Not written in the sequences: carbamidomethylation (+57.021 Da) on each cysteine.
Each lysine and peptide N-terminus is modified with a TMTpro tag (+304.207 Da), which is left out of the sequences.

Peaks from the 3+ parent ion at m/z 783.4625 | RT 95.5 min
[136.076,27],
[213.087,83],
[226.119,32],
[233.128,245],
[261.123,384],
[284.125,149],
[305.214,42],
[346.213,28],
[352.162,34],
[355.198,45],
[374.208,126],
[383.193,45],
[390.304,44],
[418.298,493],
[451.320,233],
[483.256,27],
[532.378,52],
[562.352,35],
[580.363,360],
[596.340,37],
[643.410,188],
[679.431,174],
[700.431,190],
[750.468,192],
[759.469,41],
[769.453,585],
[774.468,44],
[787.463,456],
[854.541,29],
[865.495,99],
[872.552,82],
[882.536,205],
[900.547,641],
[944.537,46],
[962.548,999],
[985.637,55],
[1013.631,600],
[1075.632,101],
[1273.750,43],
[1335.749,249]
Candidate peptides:
1. LPQGSLIPYLPDAVEK: 0.99
Matched intensity: 97%
Bonds covered: 13 of 15
Explained peaks: 451.320 = y1 +K | 580.363 = y2 +E | 679.431 = y3 +V | 750.468 = y4 +A | 865.495 = y5 +D | 962.548 = y6 +P | 1075.632 = y7 +L | 1335.749 = y9 +PY | 418.298 = b1 +L | 643.410 = b3 +PQ | 700.431 = b4 +G | 787.463 = b5 +S | 900.547 = b6 +L | 1013.631 = b7 +I | 1273.750 = b9 +PY | 562.352 = y2-H2O | 944.537 = y6-H2O | 769.453 = b5-H2O | 882.536 = b6-H2O | 390.304 = a1 | 759.469 = a5 | 872.552 = a6 | 985.637 = a7 | 213.087 = int(PD) | 226.119 = int(PQ) | 233.128 = int(PY-CO) | 261.123 = int(PY) | 284.125 = int(PDA) | 374.208 = int(IPY) | 383.193 = int(PDAV) | 483.256 = int(PQGSL) | 596.340 = int(PQGSLI) | 136.076 = Y immonium | 305.214 = tag ion

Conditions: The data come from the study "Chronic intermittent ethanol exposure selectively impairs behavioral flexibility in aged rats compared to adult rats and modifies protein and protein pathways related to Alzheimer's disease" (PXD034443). Sample source (organism): Rattus norvegicus. Conditions of this sample: material: hippocampus; time: young adult (8 weeks old at start); tmt mix: ethanol gavage and water gavage rats; fraction: 11. Cleavage enzyme: trypsin. Recorded on Q Exactive HF.